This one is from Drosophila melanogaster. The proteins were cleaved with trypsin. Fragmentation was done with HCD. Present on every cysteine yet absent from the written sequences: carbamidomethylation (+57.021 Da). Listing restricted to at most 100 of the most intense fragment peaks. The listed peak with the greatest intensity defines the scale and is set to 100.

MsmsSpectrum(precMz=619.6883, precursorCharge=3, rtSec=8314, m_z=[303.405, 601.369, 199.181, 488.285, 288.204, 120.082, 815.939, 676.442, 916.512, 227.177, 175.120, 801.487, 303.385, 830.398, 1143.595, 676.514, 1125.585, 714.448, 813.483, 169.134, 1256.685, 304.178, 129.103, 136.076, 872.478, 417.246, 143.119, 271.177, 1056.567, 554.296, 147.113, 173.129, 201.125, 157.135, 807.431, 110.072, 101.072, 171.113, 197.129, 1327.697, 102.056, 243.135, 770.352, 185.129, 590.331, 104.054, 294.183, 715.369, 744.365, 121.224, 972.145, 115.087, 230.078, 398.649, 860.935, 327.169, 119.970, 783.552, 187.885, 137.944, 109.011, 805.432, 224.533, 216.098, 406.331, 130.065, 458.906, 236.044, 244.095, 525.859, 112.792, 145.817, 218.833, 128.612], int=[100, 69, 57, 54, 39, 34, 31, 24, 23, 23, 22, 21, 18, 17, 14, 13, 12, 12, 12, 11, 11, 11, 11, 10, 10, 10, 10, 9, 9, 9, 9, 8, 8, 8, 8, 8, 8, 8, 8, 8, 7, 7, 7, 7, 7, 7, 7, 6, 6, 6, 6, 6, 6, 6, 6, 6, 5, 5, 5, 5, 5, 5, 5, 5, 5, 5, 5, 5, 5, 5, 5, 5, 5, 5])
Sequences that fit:
* LLFRPWQDSLLAELR (almost certain, 99%)
Mods: none; Formula: C87H137N23O22; Precursor mass error: +6.6 ppm; Intensity explained: 58%; Residues the ladder does not order: F3-R4, P5-W6
Peak annotations: 601.369 y5, 199.181 a2, 488.285 y4, 288.204 y2, 120.082 imm F, 815.939 y13^2, 916.512 y8, 227.177 b2, 175.120 y1, 801.487 y7, 1143.595 b9, 1125.585 b9-H2O, 714.448 y6, 813.483 b6, 1256.685 b10, 304.178 internal FR, 872.478 y14^2, 417.246 y3, 271.177 y2-NH3, 1056.567 b8, 173.129 internal SL-CO, 201.125 internal SL, 157.135 internal LA-CO, 807.431 y13-NH3^2, 101.072 imm Q, 1327.697 y11, 102.056 imm E, 243.135 internal EL, 185.129 internal LA, 216.098 internal QD-CO, 244.095 internal QD